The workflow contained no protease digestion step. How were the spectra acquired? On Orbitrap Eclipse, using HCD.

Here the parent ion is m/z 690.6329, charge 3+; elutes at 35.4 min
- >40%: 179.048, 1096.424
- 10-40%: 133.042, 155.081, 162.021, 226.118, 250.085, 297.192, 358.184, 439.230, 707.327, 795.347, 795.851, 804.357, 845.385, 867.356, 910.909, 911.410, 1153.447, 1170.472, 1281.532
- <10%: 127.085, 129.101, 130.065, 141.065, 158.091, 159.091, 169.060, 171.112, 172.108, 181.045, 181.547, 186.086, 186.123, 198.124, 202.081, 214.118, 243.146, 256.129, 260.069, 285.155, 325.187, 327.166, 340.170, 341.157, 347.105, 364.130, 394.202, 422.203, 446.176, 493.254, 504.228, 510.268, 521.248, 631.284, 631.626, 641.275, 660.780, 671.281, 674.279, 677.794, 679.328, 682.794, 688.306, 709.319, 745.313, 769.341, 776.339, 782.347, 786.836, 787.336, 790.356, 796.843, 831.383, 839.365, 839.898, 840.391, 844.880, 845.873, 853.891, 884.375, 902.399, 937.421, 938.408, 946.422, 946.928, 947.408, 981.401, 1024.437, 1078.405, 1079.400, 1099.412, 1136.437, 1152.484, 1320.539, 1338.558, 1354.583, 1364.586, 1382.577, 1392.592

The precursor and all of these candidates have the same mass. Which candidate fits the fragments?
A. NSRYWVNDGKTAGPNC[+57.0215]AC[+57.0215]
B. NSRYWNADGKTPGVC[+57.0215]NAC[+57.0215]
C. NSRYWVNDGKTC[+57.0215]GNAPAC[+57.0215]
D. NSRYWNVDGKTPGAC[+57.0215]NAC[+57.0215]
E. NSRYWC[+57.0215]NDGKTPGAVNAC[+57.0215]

Best fit: E
Matched fragment ions of the b and y series: 8 for A, 11 for B, 8 for C, 10 for D and 19 for E.

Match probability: 99%
Matched peaks:
127.09,int(PG-CO)
133.04,imm. C(cam)
155.08,int(PG)
158.09,int(NA-CO)
159.09,imm. W
171.11,int(AV)
179.05,y_1
186.09,int(NA)
186.12,int(GK)
202.08,b_2
214.12,int(VN)
226.12,int(PGA)
250.09,y_2
256.13,int(TPG)
285.16,int(AVN)
325.19,int(PGAV)
327.17,int(TPGA)
340.17,b_3-H2O
341.16,b_3-NH3
347.11,y_3-NH3
358.18,b_3
364.13,y_3
439.23,int(PGAVN)
446.18,y_4-NH3
493.25,a_4
504.23,b_4-NH3
510.27,int(PGAVNA)
521.25,b_4
641.28,b_10++
671.28,y_7-NH3
679.33,a_5
682.79,b_11-H2O++
688.31,y_7
707.33,b_5
795.35,b_14-H2O++
795.85,b_14-NH3++
804.36,b_14++
839.37,a_6
844.88,b_15-H2O++
845.39,b_15-NH3++
853.89,b_15++
867.36,b_6
902.40,b_16-NH3++
910.91,b_16++
911.41,b_16++ isotope
937.42,b_17-H2O++
946.42,b_17++
946.93,b_17++ isotope
981.40,b_7
1078.41,b_8-H2O
1079.40,b_8-NH3
1096.42,b_8
1136.44,b_9-NH3
1153.45,b_9
1281.53,b_10
1364.59,b_11-H2O
1382.58,b_11